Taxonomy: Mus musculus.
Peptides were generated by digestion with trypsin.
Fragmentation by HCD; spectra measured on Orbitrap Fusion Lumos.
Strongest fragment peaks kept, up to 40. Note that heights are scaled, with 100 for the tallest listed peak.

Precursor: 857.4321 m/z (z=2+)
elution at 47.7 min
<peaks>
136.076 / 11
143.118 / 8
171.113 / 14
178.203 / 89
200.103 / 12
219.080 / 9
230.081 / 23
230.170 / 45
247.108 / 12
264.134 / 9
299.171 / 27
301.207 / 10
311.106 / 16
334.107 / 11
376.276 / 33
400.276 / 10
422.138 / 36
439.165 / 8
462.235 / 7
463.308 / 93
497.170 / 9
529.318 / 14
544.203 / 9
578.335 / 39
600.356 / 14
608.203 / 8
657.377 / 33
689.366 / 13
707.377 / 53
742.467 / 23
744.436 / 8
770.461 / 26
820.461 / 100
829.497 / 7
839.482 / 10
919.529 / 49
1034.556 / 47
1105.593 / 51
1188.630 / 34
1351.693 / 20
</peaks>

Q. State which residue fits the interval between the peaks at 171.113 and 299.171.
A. gap=128.058; residue=glutamine (Q); residue mass=128.059

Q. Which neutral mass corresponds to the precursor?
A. By the relation M = (m/z − 1.00728) × 2, M is 1712.850 Da.

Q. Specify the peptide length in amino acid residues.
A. Residue count: 13.

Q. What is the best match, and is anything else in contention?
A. VAQYM[Oxidation]ADVLEDSK[TMT6plex]
Match confidence: 99%

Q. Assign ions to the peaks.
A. 376.276 [y1 +K[TMT6plex]] | 463.308 [y2 +S] | 578.335 [y3 +D] | 707.377 [y4 +E] | 820.461 [y5 +L] | 919.529 [y6 +V] | 1034.556 [y7 +D] | 1105.593 [y8 +A] | 171.113 [b2 +VA] | 299.171 [b3 +Q] | 462.235 [b4 +Y] | 689.366 [y4-H2O] | 1188.630 [y9-CH4SO] | 1351.693 [y10-CH4SO] | 143.118 [a2] | 200.103 [AQ internal] | 219.080 [M[Oxidation]A internal] | 311.106 [YM[Oxidation] internal] | 334.107 [M[Oxidation]AD internal] | 439.165 [QYM[Oxidation] internal] | 497.170 [YM[Oxidation]AD internal] | 136.076 [imm. Y] | 230.170 [cleaved tag]